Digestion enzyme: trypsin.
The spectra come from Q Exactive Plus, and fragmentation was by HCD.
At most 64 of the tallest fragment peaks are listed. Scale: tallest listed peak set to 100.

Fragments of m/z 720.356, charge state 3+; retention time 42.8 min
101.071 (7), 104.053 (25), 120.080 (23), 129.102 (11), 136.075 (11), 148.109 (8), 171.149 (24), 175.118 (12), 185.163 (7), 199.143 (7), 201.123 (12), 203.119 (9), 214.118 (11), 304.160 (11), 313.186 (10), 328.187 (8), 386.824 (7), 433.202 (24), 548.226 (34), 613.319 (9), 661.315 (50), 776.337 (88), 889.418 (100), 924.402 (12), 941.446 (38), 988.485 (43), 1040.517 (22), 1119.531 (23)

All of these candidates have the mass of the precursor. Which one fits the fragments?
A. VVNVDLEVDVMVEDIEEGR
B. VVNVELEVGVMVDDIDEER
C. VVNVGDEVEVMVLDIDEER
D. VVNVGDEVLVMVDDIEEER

Answer: C
How many b and y ions does each candidate match? 3 for A, 8 for B, 13 for C and 5 for D.

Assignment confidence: 99%
Fragment matches:
104.05: imm. M
171.15: a2+
175.12: y1+
199.14: b2+
214.12: internal-VN
304.16: y2+
313.19: b3+
328.19: internal-VEV
433.20: y3+
548.23: y4+
661.32: y5+
776.34: y6+
889.42: y7+
941.45: b9+
988.49: y8+
1040.52: b10+
1119.53: y9+